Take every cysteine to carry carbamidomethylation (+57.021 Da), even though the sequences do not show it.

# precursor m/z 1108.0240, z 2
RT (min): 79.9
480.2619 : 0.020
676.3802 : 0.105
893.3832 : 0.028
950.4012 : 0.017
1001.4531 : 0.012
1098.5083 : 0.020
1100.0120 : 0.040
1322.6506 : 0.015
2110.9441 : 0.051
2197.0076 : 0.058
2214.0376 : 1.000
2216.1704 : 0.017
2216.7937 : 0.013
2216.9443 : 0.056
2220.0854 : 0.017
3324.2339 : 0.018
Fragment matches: y3 +FWK 480.2619; y5 +PV 676.3802; y11 1322.6506; y17(2+) 1001.4531; b8 893.3832; b9 +G 950.4012
Candidate peptides:
#1 VNEFSCGVGSTQCIPVFWK | fairly confident
Elemental formula: C99H147N25O29S2 | Monoisotopic mass: 2214.0238 Da | Error: +4.4 ppm | Explained intensity: 13% | Observed mass: 2214.033 Da

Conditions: Digested with trypsin. The instrument was timsTOF Pro.